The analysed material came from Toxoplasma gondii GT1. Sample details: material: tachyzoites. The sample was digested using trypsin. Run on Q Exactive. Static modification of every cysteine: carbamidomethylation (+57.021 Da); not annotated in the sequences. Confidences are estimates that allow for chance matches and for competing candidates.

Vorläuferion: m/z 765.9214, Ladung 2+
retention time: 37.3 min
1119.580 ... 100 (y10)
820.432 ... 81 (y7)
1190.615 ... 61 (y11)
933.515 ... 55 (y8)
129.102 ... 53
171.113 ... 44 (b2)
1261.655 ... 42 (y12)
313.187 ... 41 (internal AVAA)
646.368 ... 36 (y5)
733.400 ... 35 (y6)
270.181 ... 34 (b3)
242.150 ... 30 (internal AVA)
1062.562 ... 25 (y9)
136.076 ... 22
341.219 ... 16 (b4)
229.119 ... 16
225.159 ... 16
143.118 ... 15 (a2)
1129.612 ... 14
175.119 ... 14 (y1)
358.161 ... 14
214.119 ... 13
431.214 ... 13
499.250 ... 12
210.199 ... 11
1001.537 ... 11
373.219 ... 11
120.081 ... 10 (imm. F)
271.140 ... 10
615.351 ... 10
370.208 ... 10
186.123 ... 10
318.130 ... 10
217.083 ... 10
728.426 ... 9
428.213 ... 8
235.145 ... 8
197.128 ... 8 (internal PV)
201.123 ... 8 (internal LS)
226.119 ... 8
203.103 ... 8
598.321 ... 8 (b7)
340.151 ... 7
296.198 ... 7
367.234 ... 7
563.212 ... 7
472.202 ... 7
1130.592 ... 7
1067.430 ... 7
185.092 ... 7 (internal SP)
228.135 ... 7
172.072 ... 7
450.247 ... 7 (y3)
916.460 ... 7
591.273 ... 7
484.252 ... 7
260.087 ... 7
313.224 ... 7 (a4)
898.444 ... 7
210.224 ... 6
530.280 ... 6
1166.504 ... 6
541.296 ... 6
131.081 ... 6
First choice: VAVAAGELSSPVFQR (confidence 99%)
Modifications: none
Mass error: +5.3 ppm
Bonds covered: 11 of 14
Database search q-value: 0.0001
Protein: glutamate-5-semialdehyde dehydrogenase (TGGT1_270550, A0A125YZ40)
Residues: 100-114
Measured neutral mass: 1529.828 Da
Stretches of unproven order: V1-A2, P11-V12, F13-Q14